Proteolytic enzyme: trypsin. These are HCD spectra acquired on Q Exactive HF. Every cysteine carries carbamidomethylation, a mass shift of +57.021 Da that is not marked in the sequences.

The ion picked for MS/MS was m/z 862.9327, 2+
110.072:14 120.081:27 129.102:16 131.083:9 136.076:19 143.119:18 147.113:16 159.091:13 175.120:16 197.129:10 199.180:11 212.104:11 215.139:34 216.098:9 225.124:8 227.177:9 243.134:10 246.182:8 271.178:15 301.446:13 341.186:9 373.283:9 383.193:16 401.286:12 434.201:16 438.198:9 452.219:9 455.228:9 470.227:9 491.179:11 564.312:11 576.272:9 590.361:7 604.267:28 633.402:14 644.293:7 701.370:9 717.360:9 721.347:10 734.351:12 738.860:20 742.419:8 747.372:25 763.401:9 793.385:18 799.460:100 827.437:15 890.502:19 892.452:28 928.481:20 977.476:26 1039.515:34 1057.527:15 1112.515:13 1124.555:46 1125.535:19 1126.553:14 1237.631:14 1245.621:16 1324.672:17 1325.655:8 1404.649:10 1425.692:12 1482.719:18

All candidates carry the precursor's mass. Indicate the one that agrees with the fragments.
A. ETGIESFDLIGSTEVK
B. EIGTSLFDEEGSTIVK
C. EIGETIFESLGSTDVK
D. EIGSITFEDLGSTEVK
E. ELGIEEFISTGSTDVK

Candidate B. Matching b and y ions: 3 for A, 9 for B, 5 for C, 7 for D and 5 for E.

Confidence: 99%
What each peak is: 120.081 = imm. F; 129.102 = y1-H2O+; 147.113 = y1+; 215.139 = a2+; 225.124 = b2-H2O+; 243.134 = b2+; 246.182 = y2+; 383.193 = b4-H2O+; 470.227 = b5-H2O+; 977.476 = y9+; 1124.555 = y10+; 1237.631 = y11+; 1324.672 = y12+; 1425.692 = y13+; 1482.719 = y14+